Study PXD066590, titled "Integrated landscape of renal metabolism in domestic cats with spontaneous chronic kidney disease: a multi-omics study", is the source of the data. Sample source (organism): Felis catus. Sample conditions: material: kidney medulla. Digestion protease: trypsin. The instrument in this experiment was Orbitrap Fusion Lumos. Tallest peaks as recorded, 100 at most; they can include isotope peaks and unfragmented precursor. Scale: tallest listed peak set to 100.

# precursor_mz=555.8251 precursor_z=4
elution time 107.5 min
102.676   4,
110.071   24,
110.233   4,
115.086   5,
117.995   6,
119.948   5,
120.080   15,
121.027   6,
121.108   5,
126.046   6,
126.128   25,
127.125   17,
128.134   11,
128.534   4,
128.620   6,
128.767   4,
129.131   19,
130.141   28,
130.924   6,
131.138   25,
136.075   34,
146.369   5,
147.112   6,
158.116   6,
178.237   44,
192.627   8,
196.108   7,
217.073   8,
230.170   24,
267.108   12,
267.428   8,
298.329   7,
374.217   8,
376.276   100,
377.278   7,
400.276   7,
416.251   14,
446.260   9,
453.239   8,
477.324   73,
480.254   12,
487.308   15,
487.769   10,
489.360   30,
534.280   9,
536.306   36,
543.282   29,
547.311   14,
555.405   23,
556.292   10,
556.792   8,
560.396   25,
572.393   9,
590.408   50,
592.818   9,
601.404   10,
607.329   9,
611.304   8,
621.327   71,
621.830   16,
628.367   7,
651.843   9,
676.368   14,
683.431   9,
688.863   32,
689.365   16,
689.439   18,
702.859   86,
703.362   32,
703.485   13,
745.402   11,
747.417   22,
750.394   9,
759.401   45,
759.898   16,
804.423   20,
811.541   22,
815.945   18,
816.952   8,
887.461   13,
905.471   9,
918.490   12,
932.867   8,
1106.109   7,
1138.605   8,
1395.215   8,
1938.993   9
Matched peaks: 376.276 y1, 477.324 y2, 590.408 y3, 703.485 y4, 267.108 b2, 543.282 b7++, 592.818 b8++, 621.327 b9++, 702.859 b10++, 759.401 b11++, 815.945 b12++, 572.393 y3-H2O, 400.276 y5-NH3++, 534.280 b7-H2O++, 750.394 b11-H2O++, 487.308 internal-K(tmt)E, 110.071 H immonium, 120.080 F immonium, 136.075 Y immonium, 230.170 tag ion, 126.128 reporter, 127.125 reporter, 128.134 reporter, 129.131 reporter, 130.141 reporter, 131.138 reporter, 377.278 y1 isotope, 621.830 b9++ isotope, 703.362 b10++ isotope, 759.898 b11++ isotope
Shortlist:
  HEFGK(tmt)EQVGYLLLTK(tmt) | 0.99
Mods: a TMT 6/10/11-plex tag on K5 and a TMT 6/10/11-plex tag on K15 | Monoisotopic mass: 2219.2720 Da | Mass error: -0.3 ppm | Bond coverage: 9 of 14 | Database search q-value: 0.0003